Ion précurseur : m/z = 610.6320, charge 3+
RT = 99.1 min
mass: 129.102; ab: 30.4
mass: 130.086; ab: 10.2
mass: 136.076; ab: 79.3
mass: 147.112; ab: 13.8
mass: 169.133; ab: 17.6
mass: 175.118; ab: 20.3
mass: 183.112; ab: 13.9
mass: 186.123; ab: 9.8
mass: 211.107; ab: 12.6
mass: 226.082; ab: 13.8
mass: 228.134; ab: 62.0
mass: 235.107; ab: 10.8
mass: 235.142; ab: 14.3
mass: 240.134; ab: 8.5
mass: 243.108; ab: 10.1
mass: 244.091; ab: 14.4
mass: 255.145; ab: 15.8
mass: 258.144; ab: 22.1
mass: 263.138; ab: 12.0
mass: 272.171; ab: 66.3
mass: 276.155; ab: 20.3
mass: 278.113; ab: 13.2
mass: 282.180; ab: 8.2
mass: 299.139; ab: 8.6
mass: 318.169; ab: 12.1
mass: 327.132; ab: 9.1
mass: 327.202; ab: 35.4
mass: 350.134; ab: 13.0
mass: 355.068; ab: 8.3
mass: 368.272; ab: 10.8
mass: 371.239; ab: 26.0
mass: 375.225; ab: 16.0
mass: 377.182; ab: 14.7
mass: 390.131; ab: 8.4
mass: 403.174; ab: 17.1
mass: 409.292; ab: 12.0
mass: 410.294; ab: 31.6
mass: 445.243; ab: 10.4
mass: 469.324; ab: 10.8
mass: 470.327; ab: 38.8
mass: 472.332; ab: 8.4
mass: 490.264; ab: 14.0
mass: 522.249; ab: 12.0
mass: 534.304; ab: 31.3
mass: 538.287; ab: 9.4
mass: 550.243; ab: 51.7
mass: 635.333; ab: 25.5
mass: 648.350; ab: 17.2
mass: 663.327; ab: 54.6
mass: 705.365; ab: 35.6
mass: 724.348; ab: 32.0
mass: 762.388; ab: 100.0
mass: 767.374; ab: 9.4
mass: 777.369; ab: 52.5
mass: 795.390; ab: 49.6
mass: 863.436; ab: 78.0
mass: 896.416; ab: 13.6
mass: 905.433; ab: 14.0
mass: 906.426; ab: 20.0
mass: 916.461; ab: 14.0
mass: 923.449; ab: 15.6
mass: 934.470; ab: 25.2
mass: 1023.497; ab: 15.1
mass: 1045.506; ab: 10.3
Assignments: [(175.118, "y(1) +R"), (272.171, "y(2) +P"), (371.239, "y(3) +V"), (186.123, "y(3)++"), (534.304, "y(4) +Y"), (648.350, "y(5) +N"), (705.365, "y(6) +G"), (762.388, "y(7) +G"), (863.436, "y(8) +T"), (934.470, "y(9) +A"), (228.134, "b(2) +IN"), (327.202, "b(3) +V"), (490.264, "b(4) +Y"), (767.374, "b(6) +YN"), (896.416, "b(7) +E"), (255.145, "y(2)-NH3"), (916.461, "y(9)-H2O"), (1045.506, "y(10)-H2O"), (211.107, "b(2)-NH3"), (226.082, "int NE-H2O"), (235.142, "int VY-CO"), (244.091, "int NE"), (263.138, "int VY"), (278.113, "int YN"), (299.139, "int YY-CO"), (327.132, "int YY"), (377.182, "int NVY"), (136.076, "Imm-Y")]
Top candidate: INVYYNEATGGNYVPR
ID confidence: very strong
Modifications: none; Chemical formula: C82H120N22O26; Explained intensity: 52%; Backbone bonds with an ion: 13 of 15; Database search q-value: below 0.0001; Observed mass: 1828.874 Da
Further peaks fit a co-eluting peptide: MRDFINQQADAYVEK [z=3] - y(1) 147.112, y(2) 276.155, y(3) 375.225, b(3) 403.174, y(4) 538.287, b(4) 550.243, b(5) 663.327, y(6) 724.348, b(6) 777.369, y(7) 795.390, b(7) 905.433, y(8) 923.449

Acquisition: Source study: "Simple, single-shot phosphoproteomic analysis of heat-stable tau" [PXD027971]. Species listed for the study: Macaca mulatta and Rattus norvegicus. Conditions of this sample: material: dorsolateral prefrontal cortex; time: 25.3 years of age; age group: aged; extract: heat-stable fraction, total lysate (unenriched). Proteolysis: trypsin. The measurements were made on Q Exactive.